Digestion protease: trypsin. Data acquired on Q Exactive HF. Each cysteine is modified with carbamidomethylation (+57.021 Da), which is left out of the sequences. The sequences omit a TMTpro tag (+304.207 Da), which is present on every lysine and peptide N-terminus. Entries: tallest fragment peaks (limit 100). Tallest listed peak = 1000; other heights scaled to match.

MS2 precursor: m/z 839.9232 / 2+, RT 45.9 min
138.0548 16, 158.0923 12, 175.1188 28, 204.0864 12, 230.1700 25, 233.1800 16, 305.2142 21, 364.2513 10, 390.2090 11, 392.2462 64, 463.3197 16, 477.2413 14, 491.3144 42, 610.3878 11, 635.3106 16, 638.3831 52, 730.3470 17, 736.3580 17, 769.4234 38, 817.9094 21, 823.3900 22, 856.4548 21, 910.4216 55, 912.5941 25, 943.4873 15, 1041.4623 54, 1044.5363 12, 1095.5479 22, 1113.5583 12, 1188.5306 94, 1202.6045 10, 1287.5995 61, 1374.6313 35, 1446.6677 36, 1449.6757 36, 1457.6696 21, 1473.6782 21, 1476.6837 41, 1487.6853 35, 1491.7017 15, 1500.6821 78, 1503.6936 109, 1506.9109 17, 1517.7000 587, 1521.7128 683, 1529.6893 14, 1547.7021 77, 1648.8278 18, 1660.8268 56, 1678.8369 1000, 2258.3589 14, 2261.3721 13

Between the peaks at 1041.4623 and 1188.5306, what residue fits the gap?
The gap amounts to 147.0683; the matching residue is phenylalanine (F) at residue mass 147.0684.

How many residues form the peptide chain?
Number of residues: 14.

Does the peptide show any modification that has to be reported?
The answer is no.

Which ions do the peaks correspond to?
  175.1188 y1
  390.2090 y4
  477.2413 y5
  635.3106 y7
  736.3580 y8
  823.3900 y9
  910.4216 y10
  1041.4623 y11
  1188.5306 y12
  1287.5995 y13
  392.2462 b1
  491.3144 b2
  638.3831 b3
  769.4234 b4
  856.4548 b5
  943.4873 b6
  1044.5363 b7
  1202.6045 b9
  158.0923 y1-NH3
  1113.5583 b8-H2O
  364.2513 a1
  463.3197 a2
  610.3878 a3
  1678.8369 precursor
  305.2142 whole tag

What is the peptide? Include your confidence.
SVFMSSTSASGTGR, 0.99

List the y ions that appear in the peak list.
y1, y4, y5, y7, y8, y9, y10, y11, y12 and y13.

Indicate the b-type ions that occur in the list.
b1, b2, b3, b4, b5, b6, b7 and b9.

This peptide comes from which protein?
E3 UFM1-protein ligase 1 (Ufl1, B2GV24), residues 519 to 532 (shared; other genes: 1).